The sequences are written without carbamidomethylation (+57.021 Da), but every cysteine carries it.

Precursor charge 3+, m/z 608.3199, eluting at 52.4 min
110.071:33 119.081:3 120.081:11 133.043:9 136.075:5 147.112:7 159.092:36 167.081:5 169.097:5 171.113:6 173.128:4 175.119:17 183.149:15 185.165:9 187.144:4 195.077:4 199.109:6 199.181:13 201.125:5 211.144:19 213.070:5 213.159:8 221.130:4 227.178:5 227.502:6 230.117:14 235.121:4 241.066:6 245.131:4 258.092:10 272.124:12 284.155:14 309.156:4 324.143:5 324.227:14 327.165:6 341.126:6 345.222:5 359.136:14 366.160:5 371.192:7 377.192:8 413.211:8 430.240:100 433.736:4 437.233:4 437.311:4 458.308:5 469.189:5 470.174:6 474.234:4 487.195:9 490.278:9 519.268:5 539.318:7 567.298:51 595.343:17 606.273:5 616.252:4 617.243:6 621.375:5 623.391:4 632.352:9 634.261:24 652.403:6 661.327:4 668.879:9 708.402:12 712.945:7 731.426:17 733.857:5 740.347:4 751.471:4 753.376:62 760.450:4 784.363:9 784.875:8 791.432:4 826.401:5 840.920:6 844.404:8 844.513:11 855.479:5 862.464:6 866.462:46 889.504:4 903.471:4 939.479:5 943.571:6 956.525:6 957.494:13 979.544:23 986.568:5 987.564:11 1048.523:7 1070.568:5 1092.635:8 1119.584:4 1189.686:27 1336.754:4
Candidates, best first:
#1 CPTQFPLILWHPSAR (very strong, 99%)
Monoisotopic mass: 1821.9348 Da
Precursor mass error: +1.7 ppm
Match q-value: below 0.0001
Source protein: Protein Niban 2 (NIBAN2, A0AAA9RW37)
Protein positions: 294-308
Species: Bos taurus
Observed mass: 1821.938 Da
Interpreted peaks:
| m/z | ion |
|---|---|
| 175.119 | y1 |
| 430.240 | y4 |
| 567.298 | y5 |
| 284.155 | y5(2+) |
| 753.376 | y6 |
| 377.192 | y6(2+) |
| 866.462 | y7 |
| 433.736 | y7(2+) |
| 979.544 | y8 |
| 490.278 | y8(2+) |
| 1092.635 | y9 |
| 1189.686 | y10 |
| 595.343 | y10(2+) |
| 1336.754 | y11 |
| 668.879 | y11(2+) |
| 258.092 | b2 |
| 359.136 | b3 |
| 487.195 | b4 |
| 634.261 | b5 |
| 844.404 | b7 |
| 957.494 | b8 |
| 1070.568 | b9 |
| 413.211 | y4-17 |
| 341.126 | b3-18 |
| 469.189 | b4-18 |
| 470.174 | b4-17 |
| 616.252 | b5-18 |
| 617.243 | b5-17 |
| 826.401 | b7-18 |
| 939.479 | b8-18 |
| 133.043 | a1 |
| 606.273 | a5 |
| 171.113 | int PT-28 |
| 183.149 | int PL-28 |
| 199.109 | int PT |
| 211.144 | int PL |
| 309.156 | int PTQ-18 |
| 324.143 | int WH |
| 324.227 | int PLI |
| 327.165 | int PTQ |
| 437.233 | int LWH |
| 437.311 | int PLIL |
| 474.234 | int PTQF |
| 623.391 | int PLILW |
| 760.450 | int PLILWH |
| 110.071 | H immonium |
| 120.081 | F immonium |
| 159.092 | W immonium |

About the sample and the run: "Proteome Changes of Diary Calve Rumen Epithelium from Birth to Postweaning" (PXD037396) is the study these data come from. Source species: Bos taurus. Sample conditions: strain: Holstein; material: rumen epithelium. Proteolytic enzyme: trypsin. Spectra were recorded on Q Exactive HF using HCD fragmentation.